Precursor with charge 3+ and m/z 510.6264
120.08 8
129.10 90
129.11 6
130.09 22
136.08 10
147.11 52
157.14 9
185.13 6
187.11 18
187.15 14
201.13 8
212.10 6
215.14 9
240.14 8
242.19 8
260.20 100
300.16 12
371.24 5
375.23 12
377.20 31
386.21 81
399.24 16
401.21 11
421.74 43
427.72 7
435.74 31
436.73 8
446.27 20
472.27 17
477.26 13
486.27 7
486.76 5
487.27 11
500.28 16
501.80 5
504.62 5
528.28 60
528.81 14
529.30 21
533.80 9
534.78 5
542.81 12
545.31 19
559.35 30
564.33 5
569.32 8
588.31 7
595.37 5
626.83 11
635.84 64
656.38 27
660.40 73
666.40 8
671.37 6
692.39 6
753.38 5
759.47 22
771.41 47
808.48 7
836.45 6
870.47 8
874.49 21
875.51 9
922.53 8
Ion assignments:
ion	m/z
y1	147.11
y2	260.20
y3	375.23
y4	446.27
y5	559.35
y6	660.40
y7	759.47
y8	874.49
y9++	501.80
b3	399.24
b4	528.28
b5	656.38
b6	771.41
b6++	386.21
b7	870.47
b7++	435.74
b8++	486.27
b9++	542.81
b11++	635.84
b12++	692.39
y1-H2O	129.10
y1-NH3	130.09
y2-H2O	242.19
b6-H2O	753.38
b6-H2O++	377.20
b8-H2O++	477.26
b9-H2O++	533.80
b10-H2O++	569.32
b11-H2O++	626.83
a1	129.11
a3	371.24
p-H2O+++	504.62
internal LA-CO	157.14
internal LA	185.13
internal TL-CO	187.15
internal VT	201.13
internal TL	215.14
internal LAD	300.16
internal TLAD	401.21
Possible sequences:
* RELEKDVTLADLK (0.99)
Formula: C66H116N18O23
Error: +7.4 ppm
Bonds covered: 10 of 12

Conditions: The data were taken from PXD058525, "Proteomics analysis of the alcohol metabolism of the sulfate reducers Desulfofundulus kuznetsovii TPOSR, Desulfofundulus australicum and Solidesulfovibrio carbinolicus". Conditions of this sample: material: cells; genotype: wild type; treatment: electron donor: ethanol; dose: 20 mM; medium: sulfate basal medium with cobalt and vitamin B12; time: mid-exponential phase. The enzyme used for digestion was trypsin. Note that the data were acquired on Orbitrap Exploris 480 with HCD fragmentation.